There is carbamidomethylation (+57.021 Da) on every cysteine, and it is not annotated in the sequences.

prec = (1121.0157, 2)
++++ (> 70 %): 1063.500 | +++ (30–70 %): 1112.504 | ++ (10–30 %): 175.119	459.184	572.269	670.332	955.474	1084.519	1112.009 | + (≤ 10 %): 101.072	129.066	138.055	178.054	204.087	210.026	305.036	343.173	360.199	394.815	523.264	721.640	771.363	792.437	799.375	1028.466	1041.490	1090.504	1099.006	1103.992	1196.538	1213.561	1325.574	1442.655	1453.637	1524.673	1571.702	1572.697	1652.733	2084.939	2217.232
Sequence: DTQNLQAQEEEREFYNAR 99%
PTMs: none; Molecular formula: C93H141N29O36; Calculated mass: 2240.0094 Da; Precursor error: +3.3 ppm; Matched intensity: 78%; Cleavages seen: 12 of 17; From protein: Smad nuclear-interacting protein 1 (SNIP1, Q8TAD8); Organism: Homo sapiens; Measured neutral mass: 2240.017 Da; Stretches of unproven order: T2-N4, Q6-A7, Q8-E9, N16-A17
Marked peaks: 101.072: imm(Q), 175.119: y1, 343.173: y3-NH3, 360.199: y3, 459.184: b4, 523.264: y4, 572.269: b5, 670.332: y5, 771.363: b7, 799.375: y6, 955.474: y7, 1028.466: b9, 1063.500: y17++, 1084.519: y8, 1112.009: precursor-H2O++, 1112.504: precursor-NH3++, 1196.538: y9-NH3, 1213.561: y9, 1325.574: y10-NH3, 1442.655: b12, 1453.637: y11-NH3, 1524.673: y12-NH3, 1571.702: b13, 1652.733: y13-NH3

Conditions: This one is from Homo sapiens. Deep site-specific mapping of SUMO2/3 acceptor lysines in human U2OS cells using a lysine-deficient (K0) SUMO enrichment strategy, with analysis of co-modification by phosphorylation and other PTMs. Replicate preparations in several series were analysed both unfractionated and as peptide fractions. Sample conditions: strain: U2OS; material: cells; method: Q Exactive HF; fraction: F1. Cleavage enzyme: trypsin. The technique used to fragment the peptides was HCD.